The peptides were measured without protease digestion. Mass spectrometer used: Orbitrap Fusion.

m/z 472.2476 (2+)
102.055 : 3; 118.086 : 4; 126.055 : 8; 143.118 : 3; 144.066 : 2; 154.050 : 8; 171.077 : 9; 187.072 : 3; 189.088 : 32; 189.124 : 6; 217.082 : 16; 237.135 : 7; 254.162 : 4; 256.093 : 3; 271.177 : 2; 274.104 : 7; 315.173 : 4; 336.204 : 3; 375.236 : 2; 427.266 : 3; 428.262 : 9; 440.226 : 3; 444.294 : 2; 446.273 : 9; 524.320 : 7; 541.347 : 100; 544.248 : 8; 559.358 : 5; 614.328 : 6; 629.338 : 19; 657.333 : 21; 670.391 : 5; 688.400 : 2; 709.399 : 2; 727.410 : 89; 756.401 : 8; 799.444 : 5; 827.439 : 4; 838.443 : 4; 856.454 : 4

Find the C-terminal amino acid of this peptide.
The residue is leucine or isoleucine (L/I).

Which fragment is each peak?
541.347 -> y5, 727.410 -> y7, 189.088 -> a2, 217.082 -> b2, 524.320 -> y5-NH3, 274.104 -> b3, 189.124 -> y2, 670.391 -> y6, 838.443 -> y8-H2O, 254.162 -> internal-PR, 856.454 -> y8, 102.055 -> E immonium, 187.072 -> internal-EG, 256.093 -> b3-H2O, 440.226 -> internal-GEPR, 427.266 -> y4-NH3, 271.177 -> y5 2+, 709.399 -> y7-H2O, 444.294 -> y4

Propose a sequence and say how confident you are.
- SEGEPRVGL [0.99]